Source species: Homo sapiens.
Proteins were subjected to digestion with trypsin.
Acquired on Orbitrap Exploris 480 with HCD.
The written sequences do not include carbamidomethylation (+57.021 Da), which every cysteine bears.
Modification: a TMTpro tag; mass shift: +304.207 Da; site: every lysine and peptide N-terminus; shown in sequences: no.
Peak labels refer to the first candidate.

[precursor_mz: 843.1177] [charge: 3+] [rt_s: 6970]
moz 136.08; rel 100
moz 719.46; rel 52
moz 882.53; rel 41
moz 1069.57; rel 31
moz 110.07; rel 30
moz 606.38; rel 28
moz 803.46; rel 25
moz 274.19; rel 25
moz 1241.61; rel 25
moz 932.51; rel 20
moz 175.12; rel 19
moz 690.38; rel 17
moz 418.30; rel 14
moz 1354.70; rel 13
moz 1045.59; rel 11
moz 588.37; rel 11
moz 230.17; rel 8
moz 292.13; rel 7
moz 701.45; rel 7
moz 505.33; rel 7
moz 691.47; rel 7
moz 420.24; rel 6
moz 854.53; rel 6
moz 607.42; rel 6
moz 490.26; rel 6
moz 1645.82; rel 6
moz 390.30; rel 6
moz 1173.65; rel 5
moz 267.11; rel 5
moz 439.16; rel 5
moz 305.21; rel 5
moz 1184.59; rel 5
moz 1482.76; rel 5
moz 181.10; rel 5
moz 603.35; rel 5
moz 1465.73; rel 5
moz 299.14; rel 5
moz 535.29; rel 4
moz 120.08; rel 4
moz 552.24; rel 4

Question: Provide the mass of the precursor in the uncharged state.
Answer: 2526.331 Da, where the mass equals 3 times (m/z − 1.00728).

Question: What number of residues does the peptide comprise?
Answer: 19 residues.

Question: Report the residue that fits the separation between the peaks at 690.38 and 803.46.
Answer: Taking the difference yields 113.08, in agreement with leucine or isoleucine (L/I), residue mass 113.08.

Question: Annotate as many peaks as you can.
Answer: 175.12 (y(1) +R), 274.19 (y(2) +V), 490.26 (y(4) +SE), 603.35 (y(5) +L), 690.38 (y(6) +S), 803.46 (y(7) +L), 932.51 (y(8) +E), 1069.57 (y(9) +H), 535.29 (y(9)^2), 1184.59 (y(10) +D), 1241.61 (y(11) +G), 1354.70 (y(12) +L), 1482.76 (y(13) +Q), 1645.82 (y(14) +Y), 418.30 (b(1) +I), 505.33 (b(2) +S), 606.38 (b(3) +T), 719.46 (b(4) +L), 882.53 (b(5) +Y), 1045.59 (b(6) +Y), 1173.65 (b(7) +Q), 1465.73 (y(13)-NH3), 588.37 (b(3)-H2O), 701.45 (b(4)-H2O), 390.30 (a(1)), 691.47 (a(4)), 854.53 (a(5)), 267.11 (int HE), 292.13 (int YQ), 439.16 (int GDHE), 110.07 (H immonium), 136.08 (Y immonium), 305.21 (whole tag)

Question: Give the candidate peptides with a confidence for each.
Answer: ISTLYYQLGDHELSLSEVR
Certainty: 0.99

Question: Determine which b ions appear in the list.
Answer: b1, b2, b3, b4, b5, b6 and b7.

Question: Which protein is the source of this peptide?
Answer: DnaJ homolog subfamily C member 3 (DNAJC3, Q13217), residues 228 to 246.

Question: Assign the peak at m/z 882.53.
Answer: That peak, m/z 882.53, is b(5): the first 5 residues (ISTLY), charge 1+.

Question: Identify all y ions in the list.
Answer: y1, y2, y4, y5, y6, y7, y8, y9, y10, y11, y12, y13 and y14.